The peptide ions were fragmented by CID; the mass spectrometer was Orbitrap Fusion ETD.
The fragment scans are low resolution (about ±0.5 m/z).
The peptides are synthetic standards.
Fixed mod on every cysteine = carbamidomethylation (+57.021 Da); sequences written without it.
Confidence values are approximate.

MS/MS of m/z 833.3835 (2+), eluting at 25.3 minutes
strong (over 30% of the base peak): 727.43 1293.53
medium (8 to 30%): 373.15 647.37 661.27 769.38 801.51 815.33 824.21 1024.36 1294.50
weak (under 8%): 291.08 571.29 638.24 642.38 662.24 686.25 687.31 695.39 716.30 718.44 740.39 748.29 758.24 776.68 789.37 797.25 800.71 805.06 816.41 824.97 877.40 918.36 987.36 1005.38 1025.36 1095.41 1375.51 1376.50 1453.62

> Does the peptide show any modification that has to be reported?
Yes. Mods: oxidation on M7.

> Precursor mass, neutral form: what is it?
Result 1664.752 Da; calc: (m/z − 1.00728) × 2.

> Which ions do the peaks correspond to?
y3 +SGK (291.08) | y6 +PCI (661.27) | y7 +S (748.29) | y8 +E (877.40) | y9 +M[Oxidation] (1024.36) | y10 +A (1095.41) | y12 +PT (1293.53) | y12(2+) (647.37) | y13 +C (1453.62) | y13(2+) (727.43) | b3 +IVC (373.15) | b5 +PT (571.29) | b6 +A (642.38) | b7 +M[Oxidation] (789.37) | b8 +E (918.36) | b9 +S (1005.38) | b12 +PCI (1375.51) | y13-H2O(2+) (718.44) | b9-H2O (987.36) | precursor-H2O(2+) (824.21) | y6 iso1 (662.24) | y9 iso1 (1025.36) | y12 iso1 (1294.50) | b12 iso1 (1376.50)

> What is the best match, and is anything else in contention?
IVCPTAM[Oxidation]ESPCISGK [almost certain]